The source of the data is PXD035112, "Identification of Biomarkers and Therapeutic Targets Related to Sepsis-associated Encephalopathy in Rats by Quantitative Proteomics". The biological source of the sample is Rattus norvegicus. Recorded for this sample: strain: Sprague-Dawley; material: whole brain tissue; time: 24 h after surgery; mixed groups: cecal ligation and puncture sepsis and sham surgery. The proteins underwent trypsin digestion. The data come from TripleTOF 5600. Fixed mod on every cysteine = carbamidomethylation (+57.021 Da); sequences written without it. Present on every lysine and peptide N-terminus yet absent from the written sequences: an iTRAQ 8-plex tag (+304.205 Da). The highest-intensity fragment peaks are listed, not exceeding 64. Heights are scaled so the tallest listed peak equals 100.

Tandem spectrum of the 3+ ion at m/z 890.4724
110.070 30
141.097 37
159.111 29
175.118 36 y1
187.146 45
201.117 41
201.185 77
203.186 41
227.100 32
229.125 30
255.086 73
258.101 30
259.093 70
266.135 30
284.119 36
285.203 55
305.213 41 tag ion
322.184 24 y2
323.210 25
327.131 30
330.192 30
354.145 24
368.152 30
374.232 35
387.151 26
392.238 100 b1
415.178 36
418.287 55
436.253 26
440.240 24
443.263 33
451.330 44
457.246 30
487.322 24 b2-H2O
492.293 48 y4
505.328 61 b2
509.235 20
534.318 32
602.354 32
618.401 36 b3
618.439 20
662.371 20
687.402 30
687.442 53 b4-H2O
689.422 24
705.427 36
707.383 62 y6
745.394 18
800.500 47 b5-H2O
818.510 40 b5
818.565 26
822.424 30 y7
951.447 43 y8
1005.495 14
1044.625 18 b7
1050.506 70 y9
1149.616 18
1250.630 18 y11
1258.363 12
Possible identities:
1. SILSLPEGTGCTVVEDSQGLFR - confident, 99%
Mods: only the fixed ones | Calculated mass: 2668.3685 Da | Matched intensity: 35% | From protein: Polyunsaturated fatty acid lipoxygenase ALOX15 (Alox15, Q02759) | Observed mass: 2668.395 Da | Order taken from the database: S4-L5, P6-E7, G8-C11, T12-V13, S17-Q18, G19-L20